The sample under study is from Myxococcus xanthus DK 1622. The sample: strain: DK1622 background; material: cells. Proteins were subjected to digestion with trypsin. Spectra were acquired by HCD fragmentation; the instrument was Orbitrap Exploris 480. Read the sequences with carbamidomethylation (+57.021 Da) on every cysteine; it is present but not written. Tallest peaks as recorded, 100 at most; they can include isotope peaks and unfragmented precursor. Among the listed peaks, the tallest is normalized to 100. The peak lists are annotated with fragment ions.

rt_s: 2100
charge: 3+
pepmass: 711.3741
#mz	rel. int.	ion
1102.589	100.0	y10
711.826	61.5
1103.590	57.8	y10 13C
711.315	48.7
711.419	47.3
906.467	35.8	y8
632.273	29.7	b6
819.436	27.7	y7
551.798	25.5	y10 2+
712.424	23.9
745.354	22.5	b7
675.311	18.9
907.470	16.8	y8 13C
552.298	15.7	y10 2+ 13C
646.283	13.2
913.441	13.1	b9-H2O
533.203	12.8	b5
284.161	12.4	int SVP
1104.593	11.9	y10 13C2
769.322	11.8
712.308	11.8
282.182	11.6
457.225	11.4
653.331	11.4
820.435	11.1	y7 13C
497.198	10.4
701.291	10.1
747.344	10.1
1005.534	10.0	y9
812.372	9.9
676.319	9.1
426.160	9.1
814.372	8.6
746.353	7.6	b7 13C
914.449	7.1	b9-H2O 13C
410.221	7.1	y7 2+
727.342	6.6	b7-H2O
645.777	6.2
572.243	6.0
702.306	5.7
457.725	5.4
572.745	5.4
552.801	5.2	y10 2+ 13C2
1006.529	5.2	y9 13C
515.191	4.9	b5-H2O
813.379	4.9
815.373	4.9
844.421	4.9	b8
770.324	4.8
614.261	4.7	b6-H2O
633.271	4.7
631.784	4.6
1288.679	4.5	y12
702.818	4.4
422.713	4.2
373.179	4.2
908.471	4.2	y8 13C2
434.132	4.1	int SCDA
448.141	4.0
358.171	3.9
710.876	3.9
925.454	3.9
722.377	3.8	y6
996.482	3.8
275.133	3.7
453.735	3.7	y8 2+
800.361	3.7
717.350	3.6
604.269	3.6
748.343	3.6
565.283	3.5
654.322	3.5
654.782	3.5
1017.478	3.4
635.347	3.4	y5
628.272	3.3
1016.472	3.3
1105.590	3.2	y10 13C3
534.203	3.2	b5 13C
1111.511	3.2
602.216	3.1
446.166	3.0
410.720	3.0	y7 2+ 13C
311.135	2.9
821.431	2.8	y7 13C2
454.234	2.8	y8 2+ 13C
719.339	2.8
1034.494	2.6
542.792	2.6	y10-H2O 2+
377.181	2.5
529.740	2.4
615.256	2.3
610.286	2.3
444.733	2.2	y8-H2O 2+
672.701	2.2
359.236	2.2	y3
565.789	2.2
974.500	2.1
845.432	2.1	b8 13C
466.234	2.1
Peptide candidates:
* VSCDAVLVSVPVSPSFELAR | high, 99%
Chemical formula: C94H154N24O30S
Monoisotopic mass: 2131.0983 Da
Explained intensity: 50%
Cleavages seen: 11 of 19
Protein's organism: Myxococcus xanthus
Observed mass: 2131.100 Da
Residues whose order the peaks leave open: V1-A5, S9-V10, F16-E17, L18-R20